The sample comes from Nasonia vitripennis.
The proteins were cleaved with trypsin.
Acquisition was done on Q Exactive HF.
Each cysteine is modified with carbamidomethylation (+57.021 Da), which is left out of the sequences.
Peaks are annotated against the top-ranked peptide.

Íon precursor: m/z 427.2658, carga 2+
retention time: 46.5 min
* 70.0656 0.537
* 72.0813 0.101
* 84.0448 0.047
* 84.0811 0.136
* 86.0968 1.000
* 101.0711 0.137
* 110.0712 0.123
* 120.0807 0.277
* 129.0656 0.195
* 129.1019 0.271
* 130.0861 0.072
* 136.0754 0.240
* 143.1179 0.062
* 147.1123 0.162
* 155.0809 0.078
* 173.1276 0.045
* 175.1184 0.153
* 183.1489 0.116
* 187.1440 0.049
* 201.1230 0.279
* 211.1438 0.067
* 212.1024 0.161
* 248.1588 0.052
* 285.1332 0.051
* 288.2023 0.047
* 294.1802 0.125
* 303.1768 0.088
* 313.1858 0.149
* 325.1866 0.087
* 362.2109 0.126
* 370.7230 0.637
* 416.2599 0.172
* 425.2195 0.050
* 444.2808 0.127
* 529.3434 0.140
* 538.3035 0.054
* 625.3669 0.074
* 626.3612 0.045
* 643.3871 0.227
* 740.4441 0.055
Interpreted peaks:
175.1184,y1
303.1768,y2
416.2599,y3
529.3434,y4
643.3871,y5
740.4441,y6
370.7230,y6++
211.1438,b2
325.1866,b3
626.3612,y5-NH3
362.2109,y6-NH3++
183.1489,a2
212.1024,PN internal
70.0656,immonium P
84.0448,immonium Q-NH3
86.0968,immonium L/I
101.0711,immonium Q
Top candidate: LPNLIQR
Match probability: 99%
Calculated mass: 852.5181 Da
Explained intensity: 57%
Cleavages seen: 6 of 6
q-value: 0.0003
Organism: Nasonia vitripennis
Stretches of unproven order: none